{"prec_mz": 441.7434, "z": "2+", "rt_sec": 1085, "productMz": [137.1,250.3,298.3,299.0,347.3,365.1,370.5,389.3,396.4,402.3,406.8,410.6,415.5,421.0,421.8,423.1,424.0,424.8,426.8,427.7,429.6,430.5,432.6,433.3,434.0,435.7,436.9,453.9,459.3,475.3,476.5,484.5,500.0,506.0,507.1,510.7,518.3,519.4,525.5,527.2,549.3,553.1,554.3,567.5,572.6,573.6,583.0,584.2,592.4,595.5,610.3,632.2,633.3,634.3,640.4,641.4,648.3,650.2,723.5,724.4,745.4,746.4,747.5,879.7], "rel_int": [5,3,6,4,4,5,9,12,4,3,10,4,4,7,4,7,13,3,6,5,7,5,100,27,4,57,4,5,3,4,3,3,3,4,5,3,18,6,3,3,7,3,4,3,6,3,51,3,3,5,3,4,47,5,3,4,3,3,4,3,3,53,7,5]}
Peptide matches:
1. K(+8.01)LDEFGR(+10.01) (near certain)
Modified residues: a heavy SILAC label on K1 and a heavy SILAC label on R7
Precursor error: -0.4 ppm
Share of listed intensity explained: 42%
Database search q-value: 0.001
Organism: Mus musculus
Precursor neutral mass: 881.472 Da
Assigned peaks: {"432.6": "prec-18^2", "746.4": "y6", "633.3": "y5", "518.3": "y4", "389.3": "y3", "747.5": "y6 iso1", "519.4": "y4 iso1", "634.3": "y5 iso1", "641.4": "b5", "347.3": "b3-18", "250.3": "b2"}

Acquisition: The biological material was derived from Mus musculus. Conditions of this sample: strain: MIN6; material: cell lysate; treatment: RNA pull-down; bait: Pax6os1 (heavy) mixed with Slc16a1 3' UTR control (light). Enzyme: trypsin. MS2 spectra: CID, acquired on Orbitrap Fusion. MS2 resolution: low (0.5 m/z tolerance).